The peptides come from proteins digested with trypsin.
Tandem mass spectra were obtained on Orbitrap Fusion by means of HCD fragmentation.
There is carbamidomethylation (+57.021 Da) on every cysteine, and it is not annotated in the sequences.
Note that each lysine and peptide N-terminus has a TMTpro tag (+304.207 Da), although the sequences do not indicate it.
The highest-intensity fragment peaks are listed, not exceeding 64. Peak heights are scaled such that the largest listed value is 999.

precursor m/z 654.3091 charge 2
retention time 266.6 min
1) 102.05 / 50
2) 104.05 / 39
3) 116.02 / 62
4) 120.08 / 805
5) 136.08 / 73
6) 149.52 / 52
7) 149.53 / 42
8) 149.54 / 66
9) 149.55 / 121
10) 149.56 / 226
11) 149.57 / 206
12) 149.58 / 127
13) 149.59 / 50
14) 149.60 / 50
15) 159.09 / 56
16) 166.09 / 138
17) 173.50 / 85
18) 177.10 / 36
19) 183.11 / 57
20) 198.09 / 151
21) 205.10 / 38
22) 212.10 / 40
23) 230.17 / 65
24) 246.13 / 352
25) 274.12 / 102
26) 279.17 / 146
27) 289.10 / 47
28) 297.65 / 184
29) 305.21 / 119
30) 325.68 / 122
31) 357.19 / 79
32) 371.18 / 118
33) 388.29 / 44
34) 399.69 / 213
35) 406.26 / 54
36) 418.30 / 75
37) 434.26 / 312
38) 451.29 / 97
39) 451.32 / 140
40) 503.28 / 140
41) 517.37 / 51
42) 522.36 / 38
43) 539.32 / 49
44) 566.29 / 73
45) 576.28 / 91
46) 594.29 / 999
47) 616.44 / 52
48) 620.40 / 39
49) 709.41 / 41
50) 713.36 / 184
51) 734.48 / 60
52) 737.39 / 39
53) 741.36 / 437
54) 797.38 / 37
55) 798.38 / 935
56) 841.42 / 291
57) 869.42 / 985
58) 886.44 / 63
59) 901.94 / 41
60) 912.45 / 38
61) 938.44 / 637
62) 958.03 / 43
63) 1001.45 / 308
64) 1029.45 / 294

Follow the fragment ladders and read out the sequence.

Precursor: m/z 654.3091; charge: 2+; neutral mass: 1306.604 Da.

The b-ion series, read from the N-terminus, with a start of 1.007 (one proton):
b1 434.26: +433.25 = E with the terminal +304.21
b2 594.29: +160.03 = C(+57.02)
b3 741.36: +147.07 = F
b4 798.38: +57.02 = G
b5 869.42: +71.04 = A
b6 1029.45: +160.03 = C(+57.02)
Final b -> MH+ less water: 260.15 = tentatively F + L/I, order unknown

Partial sequence: ECFGAC(260.15 Da).

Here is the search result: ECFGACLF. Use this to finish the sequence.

- LF: calculated 260.152, observed 260.15
Its calculated mass is 1306.601 Da, and the precursor gives 1306.604.

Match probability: 99%
Labelled peaks:
594.29 b2
869.42 b5
798.38 b4
120.08 immonium F
741.36 b3
246.13 int(CL-CO)
434.26 b1
1001.45 a6
1029.45 b6
841.42 a5
713.36 a3
279.17 y2
166.09 y1
305.21 tag ion
274.12 int(CL)
576.28 b2-H2O
566.29 a2
406.26 a1
102.05 immonium E
289.10 int(GAC)
205.10 int(FG)
177.10 int(FG-CO)